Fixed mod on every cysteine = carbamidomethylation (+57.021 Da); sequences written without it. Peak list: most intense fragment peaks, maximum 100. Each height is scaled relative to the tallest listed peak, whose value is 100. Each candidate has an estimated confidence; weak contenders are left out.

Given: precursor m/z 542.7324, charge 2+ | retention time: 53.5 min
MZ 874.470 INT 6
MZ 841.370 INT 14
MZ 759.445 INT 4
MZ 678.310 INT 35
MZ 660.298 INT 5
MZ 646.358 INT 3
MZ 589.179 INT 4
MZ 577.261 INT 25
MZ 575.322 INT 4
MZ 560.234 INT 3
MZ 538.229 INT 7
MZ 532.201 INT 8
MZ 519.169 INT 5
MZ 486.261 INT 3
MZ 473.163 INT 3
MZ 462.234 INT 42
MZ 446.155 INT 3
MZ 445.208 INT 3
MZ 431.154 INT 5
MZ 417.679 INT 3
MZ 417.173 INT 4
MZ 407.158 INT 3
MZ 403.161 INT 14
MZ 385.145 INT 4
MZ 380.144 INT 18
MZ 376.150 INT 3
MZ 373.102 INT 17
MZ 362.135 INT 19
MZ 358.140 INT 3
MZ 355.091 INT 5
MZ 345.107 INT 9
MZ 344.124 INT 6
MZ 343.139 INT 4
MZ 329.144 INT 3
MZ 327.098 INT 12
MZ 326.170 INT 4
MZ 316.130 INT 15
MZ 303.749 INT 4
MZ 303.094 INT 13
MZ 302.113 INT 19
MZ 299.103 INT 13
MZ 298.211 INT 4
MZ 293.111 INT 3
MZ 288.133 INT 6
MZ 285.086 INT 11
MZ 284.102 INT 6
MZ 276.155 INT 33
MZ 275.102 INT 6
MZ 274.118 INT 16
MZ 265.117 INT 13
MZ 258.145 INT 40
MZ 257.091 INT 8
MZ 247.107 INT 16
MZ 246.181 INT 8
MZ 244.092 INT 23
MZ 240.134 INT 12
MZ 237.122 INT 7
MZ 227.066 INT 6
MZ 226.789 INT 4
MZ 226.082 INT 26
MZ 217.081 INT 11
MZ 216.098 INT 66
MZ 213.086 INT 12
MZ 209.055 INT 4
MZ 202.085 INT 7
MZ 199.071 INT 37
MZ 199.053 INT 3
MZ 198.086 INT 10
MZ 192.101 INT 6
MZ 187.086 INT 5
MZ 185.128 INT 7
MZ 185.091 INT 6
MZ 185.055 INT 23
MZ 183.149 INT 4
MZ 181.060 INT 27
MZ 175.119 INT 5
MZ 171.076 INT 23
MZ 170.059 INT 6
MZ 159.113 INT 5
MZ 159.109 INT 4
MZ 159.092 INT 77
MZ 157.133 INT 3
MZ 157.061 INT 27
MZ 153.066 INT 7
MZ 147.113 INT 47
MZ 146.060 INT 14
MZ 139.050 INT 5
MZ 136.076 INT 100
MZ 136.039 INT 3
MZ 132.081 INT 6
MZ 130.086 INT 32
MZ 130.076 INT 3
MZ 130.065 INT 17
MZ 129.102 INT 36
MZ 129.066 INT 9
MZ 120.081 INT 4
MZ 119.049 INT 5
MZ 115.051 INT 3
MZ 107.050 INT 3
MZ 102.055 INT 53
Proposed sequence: NEYTDWEK [0.99]
Molecular formula: C48H65N11O18
Theoretical neutral mass: 1083.4509 Da
Explained intensity: 65%
Bond coverage: 6 of 7
Protein match: Neuroligin (Nlg2, Q6NR70)
Position in protein: 582-589
Organism: Drosophila melanogaster
Peak assignments: [(147.113, "y(1)"), (276.155, "y(2)"), (462.234, "y(3)"), (577.261, "y(4)"), (678.310, "y(5)"), (841.370, "y(6)"), (244.092, "b(2)"), (407.158, "b(3)"), (129.102, "y(1)-H2O"), (130.086, "y(1)-NH3"), (258.145, "y(2)-H2O"), (445.208, "y(3)-NH3"), (560.234, "y(4)-NH3"), (660.298, "y(5)-H2O"), (226.082, "b(2)-H2O"), (227.066, "b(2)-NH3"), (216.098, "a(2)"), (199.071, "int(TD-H2O)"), (217.081, "int(TD)"), (237.122, "int(YT-CO)"), (247.107, "int(YT-H2O)"), (265.117, "int(YT)"), (274.118, "int(DW-CO)"), (275.102, "int(EY-H2O)"), (288.133, "int(WE-CO)"), (293.111, "int(EY)"), (302.113, "int(DW)"), (316.130, "int(WE)"), (362.135, "int(YTD-H2O)"), (380.144, "int(YTD)"), (403.161, "int(TDW)"), (431.154, "int(DWE)"), (532.201, "int(TDWE)"), (102.055, "imm(E)"), (136.076, "imm(Y)"), (159.092, "imm(W)")]

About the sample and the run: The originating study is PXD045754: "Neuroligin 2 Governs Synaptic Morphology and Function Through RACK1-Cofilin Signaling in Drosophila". The sample was sourced from Drosophila melanogaster. Conditions of this sample: extract: affinity pull-down. The protein sample was treated with trypsin for digestion. MS/MS on Q Exactive, fragmentation by HCD.